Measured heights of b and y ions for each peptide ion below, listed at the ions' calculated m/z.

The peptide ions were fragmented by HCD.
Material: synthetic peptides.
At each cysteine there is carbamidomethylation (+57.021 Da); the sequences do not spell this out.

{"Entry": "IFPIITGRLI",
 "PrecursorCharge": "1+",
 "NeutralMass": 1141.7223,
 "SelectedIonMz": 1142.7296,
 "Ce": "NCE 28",
 "moz": [261.1598, 358.2125, 401.2871, 458.3085, 471.2966, 559.3562, 584.3807, 672.4403, 685.4283, 882.5771, 898.5509, 1011.6349, 1029.6455],
 "i": [50, 220, 60, 110, 310, 80, 210, 80, 80, 210, 850, 470, 1000],
 "assignment": ["b_2", "b_3", "y_3", "y_4", "b_4", "y_5", "b_5", "y_6", "b_6", "y_8", "b_8", "b_9", "y_9"]}

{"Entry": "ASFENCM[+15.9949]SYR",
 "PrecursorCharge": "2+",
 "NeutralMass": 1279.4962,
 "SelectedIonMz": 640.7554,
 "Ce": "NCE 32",
 "moz": [159.0764, 175.1190, 306.1448, 338.1823, 366.6438, 425.2143, 435.1874, 488.1866, 549.2303, 561.7208, 572.2497, 732.2803, 846.3233, 975.3659, 1122.4343],
 "i": [230, 480, 50, 210, 60, 380, 40, 50, 50, 60, 270, 510, 1000, 770, 260],
 "assignment": ["b_2", "y_1", "b_3", "y_2", "y_5++", "y_3", "b_4", "y_7++", "b_5", "y_8++", "y_4", "y_5", "y_6", "y_7", "y_8"]}

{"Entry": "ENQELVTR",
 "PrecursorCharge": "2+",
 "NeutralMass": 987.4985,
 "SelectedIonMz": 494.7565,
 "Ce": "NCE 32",
 "moz": [175.1190, 244.0928, 276.1666, 372.1514, 375.2350, 488.3191, 617.3617, 745.4203],
 "i": [210, 130, 800, 70, 880, 1000, 860, 560],
 "assignment": ["y_1", "b_2", "y_2", "b_3", "y_3", "y_4", "y_5", "y_6"]}

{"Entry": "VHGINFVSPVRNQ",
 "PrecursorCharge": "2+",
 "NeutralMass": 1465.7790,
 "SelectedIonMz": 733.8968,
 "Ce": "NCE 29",
 "moz": [147.0764, 237.1346, 261.1194, 294.1561, 407.2401, 417.2205, 476.2560, 521.2831, 603.8408, 613.3416, 660.8622, 668.3515, 684.3625, 700.3737, 767.4199, 799.4421, 854.4519, 946.5105, 1050.5731, 1060.5535, 1173.6375, 1230.6589],
 "i": [40, 840, 20, 390, 180, 40, 20, 100, 20, 210, 50, 140, 610, 410, 110, 260, 50, 180, 10, 450, 130, 1000],
 "assignment": ["y_1", "b_2", "y_2", "b_3", "b_4", "y_3", "b_9++", "b_5", "b_11++", "y_5", "b_12++", "b_6", "y_12++", "y_6", "b_7", "y_7", "b_8", "y_8", "b_10", "y_9", "y_10", "y_11"]}

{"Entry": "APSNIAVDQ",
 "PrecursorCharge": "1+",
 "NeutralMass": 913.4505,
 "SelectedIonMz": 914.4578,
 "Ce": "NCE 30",
 "moz": [147.0764, 169.0972, 256.1292, 262.1034, 370.1721, 483.2562, 554.2933, 653.3617, 768.3887],
 "i": [110, 80, 50, 210, 590, 1000, 550, 280, 190],
 "assignment": ["y_1", "b_2", "b_3", "y_2", "b_4", "b_5", "b_6", "b_7", "b_8"]}

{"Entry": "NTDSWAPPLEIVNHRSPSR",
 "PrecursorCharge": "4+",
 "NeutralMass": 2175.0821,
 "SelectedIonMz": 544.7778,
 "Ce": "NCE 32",
 "moz": [175.1190, 216.0979, 331.1248, 418.1569, 427.2230, 446.2358, 468.9284, 476.7572, 501.2793, 533.2993, 597.8206, 654.3625, 675.2733, 702.8890, 751.4153, 786.9339],
 "i": [50, 140, 20, 30, 20, 30, 180, 70, 930, 180, 390, 290, 70, 1000, 570, 140],
 "assignment": ["y_1", "b_2", "b_3", "b_4", "y_7++", "y_4", "y_12+++", "y_8++", "y_13+++", "y_9++", "y_10++", "y_11++", "b_6", "y_12++", "y_13++", "y_14++"]}

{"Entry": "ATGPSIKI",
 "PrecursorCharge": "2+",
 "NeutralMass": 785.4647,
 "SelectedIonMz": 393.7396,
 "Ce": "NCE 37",
 "moz": [132.1019, 173.0921, 260.1969, 279.1865, 307.6972, 373.2809, 460.3130, 557.3657, 614.3872, 655.3774, 715.4349],
 "i": [210, 310, 1000, 340, 30, 100, 250, 170, 240, 30, 60],
 "assignment": ["y_1", "b_2", "y_2", "y_5++", "y_6++", "y_3", "y_4", "y_5", "y_6", "b_7", "y_7"]}

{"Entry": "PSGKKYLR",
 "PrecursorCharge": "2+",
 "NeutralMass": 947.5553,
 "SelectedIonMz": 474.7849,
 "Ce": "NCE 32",
 "moz": [175.1190, 185.0921, 242.1135, 288.2030, 354.2318, 370.2085, 382.7425, 426.2585, 451.2664, 579.3613, 707.4563, 764.4777, 851.5098],
 "i": [490, 190, 50, 50, 60, 70, 160, 770, 270, 520, 120, 550, 1000],
 "assignment": ["y_1", "b_2", "b_3", "y_2", "y_5++", "b_4", "y_6++", "y_7++", "y_3", "y_4", "y_5", "y_6", "y_7"]}

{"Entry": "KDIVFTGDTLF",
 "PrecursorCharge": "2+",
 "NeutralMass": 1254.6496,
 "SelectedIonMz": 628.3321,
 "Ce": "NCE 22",
 "moz": [166.0863, 244.1292, 279.1703, 357.2133, 380.2180, 456.2816, 489.2505, 545.7926, 552.2664, 603.3501, 653.3141, 704.3978, 761.4192, 800.3825, 876.4462, 899.4509, 977.4938, 1012.5350, 1090.5779],
 "i": [1000, 100, 210, 110, 30, 490, 270, 150, 70, 270, 210, 160, 20, 330, 90, 60, 560, 50, 670],
 "assignment": ["y_1", "b_2", "y_2", "b_3", "y_3", "b_4", "b_9++", "b_10++", "y_5", "b_5", "y_6", "b_6", "b_7", "y_7", "b_8", "y_8", "b_9", "y_9", "b_10"]}

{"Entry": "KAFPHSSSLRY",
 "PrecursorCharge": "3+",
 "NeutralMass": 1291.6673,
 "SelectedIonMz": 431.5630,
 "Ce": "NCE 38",
 "moz": [182.0812, 291.1634, 334.6794, 338.1823, 347.2078, 425.2143, 444.2605, 451.2664, 473.7407, 538.2984, 581.3195, 625.3304, 668.3515, 712.3624, 849.4213, 946.4741],
 "i": [30, 30, 80, 30, 70, 480, 90, 40, 190, 140, 10, 370, 20, 1000, 220, 170],
 "assignment": ["y_1", "b_5++", "b_6++", "y_2", "b_3", "y_7++", "b_4", "y_3", "y_8++", "y_4", "b_5", "y_5", "b_6", "y_6", "y_7", "y_8"]}